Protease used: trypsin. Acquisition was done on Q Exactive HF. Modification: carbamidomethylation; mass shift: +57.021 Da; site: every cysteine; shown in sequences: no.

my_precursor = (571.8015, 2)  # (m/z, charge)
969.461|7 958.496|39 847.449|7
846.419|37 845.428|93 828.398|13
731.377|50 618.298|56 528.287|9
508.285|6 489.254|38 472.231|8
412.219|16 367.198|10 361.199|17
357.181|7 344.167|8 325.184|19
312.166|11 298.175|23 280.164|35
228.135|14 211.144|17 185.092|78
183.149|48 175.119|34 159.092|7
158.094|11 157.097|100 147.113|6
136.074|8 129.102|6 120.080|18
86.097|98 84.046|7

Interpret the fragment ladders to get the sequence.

Precursor at m/z 571.8015 and 2+, hence neutral mass 1141.588 Da.

The y series goes from the C-terminus, and its starting value is water plus a proton (19.018):
y1 175.119: +156.101 = R
y2 361.199: +186.080 = W
y3 489.254: +128.055 = Q
y4 618.298: +129.044 = E
y5 731.377: +113.079 = L/I
y6 845.428: +114.051 = N
y7 958.496: +113.068 = L/I
Gap from the last y ion to MH+: 184.10 = possibly P + S

Here is the b series, read from the N-terminus and starting from a proton (1.007):
b2 185.092: +184.085 = possibly P + S
b3 298.175: +113.083 = L/I
b4 412.219: +114.044 = N

These steps get as far as (184.085 Da)LNLEQWR, leaving the gaps open. L is written for L/I.

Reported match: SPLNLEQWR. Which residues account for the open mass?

184.085 = SP (calculated 184.085)
Calculated mass 1141.588 Da; observed 1141.588 Da.

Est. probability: 99%
Annotated peaks:
- Imm-E-H2O, 84.05
- Imm-L/I, 86.10
- a2, 157.10
- y1-NH3, 158.09
- Imm-W, 159.09
- y1, 175.12
- int. PL-CO, 183.15
- b2, 185.09
- int. PL, 211.14
- int. LN, 228.14
- b3-H2O, 280.16
- b3, 298.18
- int. PLN, 325.18
- y2-NH3, 344.17
- y2, 361.20
- b4, 412.22
- y3-NH3, 472.23
- y3, 489.25
- b5-NH3, 508.29
- y8^2+, 528.29
- y4, 618.30
- y5, 731.38
- y6-NH3, 828.40
- y6, 845.43
- y7, 958.50